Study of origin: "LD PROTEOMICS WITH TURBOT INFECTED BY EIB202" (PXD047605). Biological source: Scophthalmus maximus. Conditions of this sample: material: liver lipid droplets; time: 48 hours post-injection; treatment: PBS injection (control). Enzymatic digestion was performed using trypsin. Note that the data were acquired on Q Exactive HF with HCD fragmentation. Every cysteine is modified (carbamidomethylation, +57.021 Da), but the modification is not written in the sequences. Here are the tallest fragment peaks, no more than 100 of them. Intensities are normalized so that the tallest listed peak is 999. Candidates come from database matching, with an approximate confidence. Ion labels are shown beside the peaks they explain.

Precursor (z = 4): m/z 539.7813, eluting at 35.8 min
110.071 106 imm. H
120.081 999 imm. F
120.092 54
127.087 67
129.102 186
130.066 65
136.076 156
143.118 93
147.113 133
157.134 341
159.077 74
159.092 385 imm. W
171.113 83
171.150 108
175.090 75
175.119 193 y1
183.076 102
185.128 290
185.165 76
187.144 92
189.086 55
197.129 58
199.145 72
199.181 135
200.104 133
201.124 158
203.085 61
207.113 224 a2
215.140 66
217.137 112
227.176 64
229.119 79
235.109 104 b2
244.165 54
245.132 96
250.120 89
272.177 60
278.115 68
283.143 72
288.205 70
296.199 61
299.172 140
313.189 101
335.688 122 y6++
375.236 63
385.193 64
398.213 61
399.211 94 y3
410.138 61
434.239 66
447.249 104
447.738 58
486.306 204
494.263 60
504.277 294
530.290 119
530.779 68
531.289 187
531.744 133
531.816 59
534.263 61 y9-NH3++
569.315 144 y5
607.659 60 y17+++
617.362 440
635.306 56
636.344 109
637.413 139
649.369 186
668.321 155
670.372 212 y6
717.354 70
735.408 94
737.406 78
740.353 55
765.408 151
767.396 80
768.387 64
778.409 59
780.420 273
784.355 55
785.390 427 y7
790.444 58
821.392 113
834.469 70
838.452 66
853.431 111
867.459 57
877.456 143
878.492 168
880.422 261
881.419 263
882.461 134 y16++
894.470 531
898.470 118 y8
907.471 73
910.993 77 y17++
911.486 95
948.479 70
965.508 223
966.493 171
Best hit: FSTGGANRPAIWIDTGIHSR
Chance of being right: 90%
PTMs: none
Formula: C95H146N30O28
Calculated monoisotopic mass: 2155.0923 Da
Explained intensity: 26%
Source protein: Carboxypeptidase A1 (LOC118315225, A0A8D3BL24)
Protein positions: 166-185
Measured neutral mass: 2155.096 Da
Likely co-fragmented peptide: LANYLETVR (2+, m/z 539.80): b2 (185.128), b3 (299.172), y3 (375.236), y4 (504.277), y5 (617.362), y7 (894.470), y8 (965.508)